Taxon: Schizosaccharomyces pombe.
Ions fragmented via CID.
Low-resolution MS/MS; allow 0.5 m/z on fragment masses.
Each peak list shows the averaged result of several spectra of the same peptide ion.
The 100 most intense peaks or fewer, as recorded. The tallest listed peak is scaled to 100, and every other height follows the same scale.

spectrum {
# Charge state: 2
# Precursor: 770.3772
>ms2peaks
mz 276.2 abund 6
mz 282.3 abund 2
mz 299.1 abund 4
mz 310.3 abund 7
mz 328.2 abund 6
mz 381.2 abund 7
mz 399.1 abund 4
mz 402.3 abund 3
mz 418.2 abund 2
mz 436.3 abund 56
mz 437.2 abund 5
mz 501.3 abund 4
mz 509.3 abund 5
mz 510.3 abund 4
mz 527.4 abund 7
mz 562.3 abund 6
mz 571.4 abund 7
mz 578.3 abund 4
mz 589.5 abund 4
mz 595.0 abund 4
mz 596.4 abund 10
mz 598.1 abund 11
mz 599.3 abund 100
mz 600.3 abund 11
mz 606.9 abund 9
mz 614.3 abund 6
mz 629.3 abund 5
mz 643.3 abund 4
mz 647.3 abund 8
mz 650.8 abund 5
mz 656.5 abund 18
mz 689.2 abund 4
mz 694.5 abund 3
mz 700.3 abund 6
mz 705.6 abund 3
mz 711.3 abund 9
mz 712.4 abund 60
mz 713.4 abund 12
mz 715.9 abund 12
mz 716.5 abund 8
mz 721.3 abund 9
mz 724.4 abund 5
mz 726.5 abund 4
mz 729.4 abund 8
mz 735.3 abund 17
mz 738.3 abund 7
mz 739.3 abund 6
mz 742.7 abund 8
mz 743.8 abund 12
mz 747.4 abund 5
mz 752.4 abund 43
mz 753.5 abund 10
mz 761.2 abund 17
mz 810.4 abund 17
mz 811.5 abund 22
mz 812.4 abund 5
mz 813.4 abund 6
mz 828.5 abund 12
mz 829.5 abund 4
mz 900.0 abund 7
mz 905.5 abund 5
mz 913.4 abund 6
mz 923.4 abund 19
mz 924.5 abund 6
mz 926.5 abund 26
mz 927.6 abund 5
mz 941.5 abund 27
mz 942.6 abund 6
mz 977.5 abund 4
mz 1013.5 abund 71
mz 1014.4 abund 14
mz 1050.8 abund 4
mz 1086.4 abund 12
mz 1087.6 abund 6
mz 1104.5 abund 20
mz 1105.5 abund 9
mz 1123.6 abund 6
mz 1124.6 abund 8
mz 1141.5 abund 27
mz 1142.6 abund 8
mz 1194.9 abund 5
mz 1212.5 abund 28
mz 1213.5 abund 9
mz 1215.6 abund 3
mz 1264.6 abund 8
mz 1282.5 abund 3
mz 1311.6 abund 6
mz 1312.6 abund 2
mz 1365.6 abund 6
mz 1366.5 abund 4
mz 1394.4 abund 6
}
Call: EVVAQSDVLYC[Carbamidomethyl]TR
Conf.: firm, 99%
Chemical formula: C65H106N18O23S; Matched intensity: 70%; Cleavages seen: 11 of 12; From protein: Multifunctional protein ura1 (ura1, Q09794); Location: 2148-2160; Taxon: Schizosaccharomyces pombe
Fragment matches: 276.2 -> y2, 310.3 -> b3-18, 328.2 -> b3, 381.2 -> b4-18, 418.2 -> y3-18, 436.3 -> y3, 437.2 -> y3 isotope, 509.3 -> b5-18, 527.4 -> b5, 596.4 -> b6-18, 599.3 -> y4, 600.3 -> y4 isotope, 606.9 -> y10^2+, 614.3 -> b6, 656.5 -> y11^2+, 711.3 -> b7-18, 712.4 -> y5, 713.4 -> y5 isotope, 729.4 -> b7, 761.2 -> precursor-18^2+, 810.4 -> b8-18, 811.5 -> y6, 812.4 -> y6 isotope, 828.5 -> b8, 829.5 -> b8 isotope, 923.4 -> b9-18, 926.5 -> y7, 927.6 -> y7 isotope, 941.5 -> b9, 942.6 -> b9 isotope, 1013.5 -> y8, 1014.4 -> y8 isotope, 1104.5 -> b10, 1105.5 -> b10 isotope, 1123.6 -> y9-18, 1124.6 -> y9-17, 1141.5 -> y9, 1142.6 -> y9 isotope, 1212.5 -> y10, 1213.5 -> y10 isotope, 1264.6 -> b11, 1311.6 -> y11, 1312.6 -> y11 isotope, 1365.6 -> b12, 1366.5 -> b12 isotope